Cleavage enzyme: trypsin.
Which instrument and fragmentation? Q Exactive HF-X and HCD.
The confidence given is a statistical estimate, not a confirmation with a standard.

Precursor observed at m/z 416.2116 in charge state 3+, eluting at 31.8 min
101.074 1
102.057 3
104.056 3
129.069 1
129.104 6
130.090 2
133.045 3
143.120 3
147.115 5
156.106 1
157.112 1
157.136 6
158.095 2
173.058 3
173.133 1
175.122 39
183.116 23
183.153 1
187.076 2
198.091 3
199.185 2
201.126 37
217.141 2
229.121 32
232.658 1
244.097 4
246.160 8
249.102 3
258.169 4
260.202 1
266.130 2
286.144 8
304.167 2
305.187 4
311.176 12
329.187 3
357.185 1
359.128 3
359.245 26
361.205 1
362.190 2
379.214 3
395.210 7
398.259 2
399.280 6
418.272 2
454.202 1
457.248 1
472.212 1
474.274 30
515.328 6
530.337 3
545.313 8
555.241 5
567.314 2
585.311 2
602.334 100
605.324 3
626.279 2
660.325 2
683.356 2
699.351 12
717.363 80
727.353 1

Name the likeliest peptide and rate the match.
#1 QHLIEAC[Carbamidomethyl]GYR (0.99)

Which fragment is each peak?
101.074: a1 | 102.057: imm(E) | 133.045: imm(C(cam)) | 157.112: y1-18 | 158.095: y1-17 | 175.122: y1 | 249.102: b2-17 | 266.130: b2 | 311.176: b5(2+) | 361.205: b3-18 | 362.190: b3-17 | 379.214: b3 | 395.210: y3 | 555.241: y4 | 626.279: y5

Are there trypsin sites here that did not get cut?
Missed sites: 0.

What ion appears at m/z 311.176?
The ion observed at m/z 311.176 is b5(2+). It represents the first 5 residues (QHLIE), charge 2+.

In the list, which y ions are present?
y1, y3, y4 and y5.

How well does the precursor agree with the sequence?
Theory gives m/z 416.2048; the error is then +16.4 ppm.